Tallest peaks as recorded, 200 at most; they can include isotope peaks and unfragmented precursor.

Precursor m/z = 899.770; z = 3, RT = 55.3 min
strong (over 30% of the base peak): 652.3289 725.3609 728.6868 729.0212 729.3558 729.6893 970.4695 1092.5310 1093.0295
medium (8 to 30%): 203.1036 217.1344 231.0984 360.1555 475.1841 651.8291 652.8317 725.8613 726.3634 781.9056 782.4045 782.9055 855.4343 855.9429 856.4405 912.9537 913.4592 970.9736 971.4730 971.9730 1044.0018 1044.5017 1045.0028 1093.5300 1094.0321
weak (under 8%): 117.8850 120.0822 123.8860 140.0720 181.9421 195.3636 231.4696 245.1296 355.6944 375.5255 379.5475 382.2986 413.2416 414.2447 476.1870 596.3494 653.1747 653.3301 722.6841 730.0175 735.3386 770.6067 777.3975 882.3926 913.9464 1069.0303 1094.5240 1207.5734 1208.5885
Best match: (+42.01)-LKTEPFDDFLFPASSRPSGSETAR (prob. 0.90)
Modified residues: acetylation on the N-terminus
Monoisotopic mass: 2696.3082 Da
Intensity explained: 66%
Protein match: Protein c-Fos (FOS, P01100)
Residues: 264-287
Organism: Homo sapiens
Measured neutral mass: 2696.288 Da
Identified fragments: immonium F (120.0822) | int. TE-CO (203.1036) | int. PF-CO (217.1344) | int. TE (231.0984) | int. PF (245.1296) | int. PFD (360.1555) | int. PFDD (475.1841) | int. PFDD isotope (476.1870) | y13++ (651.8291) | y13++ isotope (652.3289) | y13++ 2nd isotope (652.8317) | y13++ 3rd isotope (653.3301) | y14++ (725.3609) | y14++ isotope (725.8613) | y14++ 2nd isotope (726.3634) | int. PFDDFL (735.3386) | y15++ (781.9056) | b13++ (782.4045) | b13++ isotope (782.9055) | y16++ (855.4343) | y16++ isotope (855.9429) | y16++ 2nd isotope (856.4405) | y17++ (912.9537) | y17++ isotope (913.4592) | y18++ (970.4695) | y18++ isotope (970.9736) | y18++ 2nd isotope (971.4730) | y18++ 3rd isotope (971.9730) | y19++ (1044.0018) | y19++ isotope (1044.5017) | y19++ 2nd isotope (1045.0028) | y20++ (1092.5310) | y20++ isotope (1093.0295) | y20++ 2nd isotope (1093.5300) | y20++ 3rd isotope (1094.0321) | y22++ (1207.5734)

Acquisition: Species of origin: Homo sapiens. These are HCD spectra.